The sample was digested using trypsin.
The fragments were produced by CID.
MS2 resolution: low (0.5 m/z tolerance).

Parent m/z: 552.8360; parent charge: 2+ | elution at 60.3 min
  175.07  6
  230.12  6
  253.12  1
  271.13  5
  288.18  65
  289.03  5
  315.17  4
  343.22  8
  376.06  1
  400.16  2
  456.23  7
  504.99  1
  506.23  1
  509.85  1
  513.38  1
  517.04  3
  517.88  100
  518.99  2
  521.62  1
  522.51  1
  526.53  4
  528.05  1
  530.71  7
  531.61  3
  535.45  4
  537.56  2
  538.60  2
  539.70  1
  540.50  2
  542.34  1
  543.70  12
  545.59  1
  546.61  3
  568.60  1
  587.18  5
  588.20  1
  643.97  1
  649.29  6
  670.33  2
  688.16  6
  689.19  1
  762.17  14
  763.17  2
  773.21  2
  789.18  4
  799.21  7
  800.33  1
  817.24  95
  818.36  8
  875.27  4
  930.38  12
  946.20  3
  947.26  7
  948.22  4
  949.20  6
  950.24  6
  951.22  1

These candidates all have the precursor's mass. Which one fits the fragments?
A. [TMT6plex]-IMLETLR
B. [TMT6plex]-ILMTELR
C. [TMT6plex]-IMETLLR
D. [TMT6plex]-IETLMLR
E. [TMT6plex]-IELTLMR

B fits best.

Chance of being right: 0.98
Assignments: 175.07 = y1 | 271.13 = y2-NH3 | 288.18 = y2 | 315.17 = a1 | 343.22 = b1 | 456.23 = b2 | 517.88 = y4 | 518.99 = y4 13C | 543.70 = precursor-H2O++ | 587.18 = b3 | 588.20 = b3 13C | 649.29 = y5 | 688.16 = b4 | 689.19 = b4 13C | 762.17 = y6 | 763.17 = y6 13C | 799.21 = b5-H2O | 800.33 = b5-H2O 13C | 817.24 = b5 | 818.36 = b5 13C | 930.38 = b6